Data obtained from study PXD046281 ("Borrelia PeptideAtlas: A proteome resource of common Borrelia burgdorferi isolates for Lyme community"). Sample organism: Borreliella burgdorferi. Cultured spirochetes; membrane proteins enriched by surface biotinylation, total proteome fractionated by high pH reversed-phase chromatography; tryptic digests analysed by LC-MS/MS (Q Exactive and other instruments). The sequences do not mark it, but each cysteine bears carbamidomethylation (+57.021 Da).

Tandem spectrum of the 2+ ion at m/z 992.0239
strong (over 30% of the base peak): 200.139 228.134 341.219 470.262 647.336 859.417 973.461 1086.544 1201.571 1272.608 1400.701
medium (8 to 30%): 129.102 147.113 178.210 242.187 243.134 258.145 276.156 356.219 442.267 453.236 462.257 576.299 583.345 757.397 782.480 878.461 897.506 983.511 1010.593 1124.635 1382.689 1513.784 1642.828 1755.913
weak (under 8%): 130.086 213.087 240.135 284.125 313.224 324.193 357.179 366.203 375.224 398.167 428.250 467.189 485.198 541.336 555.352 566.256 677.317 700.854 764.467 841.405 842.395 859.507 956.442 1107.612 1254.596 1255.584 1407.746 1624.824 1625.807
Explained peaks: 147.11 [y1 +K], 276.16 [y2 +E], 375.22 [y3 +V], 462.26 [y4 +S], 576.30 [y5 +N], 647.34 [y6 +A], 859.42 [y8 +PN[Deamidated]], 973.46 [y9 +N], 1086.54 [y10 +L], 1201.57 [y11 +D], 1272.61 [y12 +A], 1400.70 [y13 +K], 700.85 [y13^2+], 1513.78 [y14 +L], 757.40 [y14^2+], 1642.83 [y15 +E], 1755.91 [y16 +L], 878.46 [y16^2+], 228.13 [b2 +NI], 341.22 [b3 +L], 470.26 [b4 +E], 583.35 [b5 +L], 782.48 [b7 +KA], 897.51 [b8 +D], 1010.59 [b9 +L], 1124.64 [b10 +N], 1407.75 [b13 +PN[Deamidated]A], 129.10 [y1-18], 130.09 [y1-17], 258.15 [y2-18], 841.41 [y8-18], 842.40 [y8-17], 1254.60 [y12-18], 1255.58 [y12-17], 1382.69 [y13-18], 1624.82 [y15-18], 1625.81 [y15-17], 324.19 [b3-17], 453.24 [b4-17], 764.47 [b7-18], 1107.61 [b10-17], 200.14 [a2], 313.22 [a3], 442.27 [a4], 555.35 [a5], 983.51 [parent-17^2+], 213.09 [int PN[Deamidated]], 242.19 [int LK], 243.13 [int LE], 284.13 [int PN[Deamidated]A], 356.22 [int ILE], 398.17 [int NPN[Deamidated]A], 428.25 [int LKAD], 485.20 [int PN[Deamidated]ANS]
Best match: NILELKADLNPN[Deamidated]ANSVEK - almost certain
Modifications: deamidation on N12
Calculated monoisotopic mass: 1982.0320 Da
Precursor mass error: +0.6 ppm
Matched intensity: 94%
Measured neutral mass: 1982.033 Da
Residues the ladder does not order: N1-I2, P11-N12